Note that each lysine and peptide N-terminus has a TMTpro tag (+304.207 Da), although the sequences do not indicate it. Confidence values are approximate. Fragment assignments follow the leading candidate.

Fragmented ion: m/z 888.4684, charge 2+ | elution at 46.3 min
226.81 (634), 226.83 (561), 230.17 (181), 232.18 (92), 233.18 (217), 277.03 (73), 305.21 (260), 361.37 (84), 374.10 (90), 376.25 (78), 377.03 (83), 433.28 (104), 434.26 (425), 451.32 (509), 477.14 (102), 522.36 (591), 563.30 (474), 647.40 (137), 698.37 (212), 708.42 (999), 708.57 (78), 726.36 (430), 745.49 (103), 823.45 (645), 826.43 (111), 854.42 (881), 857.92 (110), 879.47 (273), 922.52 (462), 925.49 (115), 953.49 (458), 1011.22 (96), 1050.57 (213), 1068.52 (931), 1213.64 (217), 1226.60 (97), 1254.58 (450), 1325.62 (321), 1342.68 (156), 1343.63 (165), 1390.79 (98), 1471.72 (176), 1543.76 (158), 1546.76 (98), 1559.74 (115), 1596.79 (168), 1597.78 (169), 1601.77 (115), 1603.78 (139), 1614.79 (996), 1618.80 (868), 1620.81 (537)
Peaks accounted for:
  451.32 y1+
  522.36 y2+
  708.42 y4+
  823.45 y5+
  922.52 y6+
  1050.57 y7+
  1213.64 y8+
  1342.68 y9+
  434.26 b1+
  563.30 b2+
  726.36 b3+
  854.42 b4+
  953.49 b5+
  1068.52 b6+
  1254.58 b8+
  1325.62 b9+
  698.37 a3+
  925.49 a5+
  879.47 prec-H2O++
  305.21 tag ion
First choice: EEYQVDGEAK
Chance of being right: 0.99
Modified residues: only the fixed ones
Formula: C65[13C]14H124N14[15N]4O27
Precursor mass error: -0.7 ppm
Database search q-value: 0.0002
Protein's organism: Bdellovibrio bacteriovorus
Order not fixed by the main ion series: G7-E8

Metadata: Derived from Bdellovibrio bacteriovorus HD100. Sample conditions: strain: HD100 and K-12 MG1655; material: cell pellet; genotype: wild type; medium: Ca/HEPES buffer. Peptides were generated by digestion with trypsin. Instrument = Orbitrap Fusion Lumos.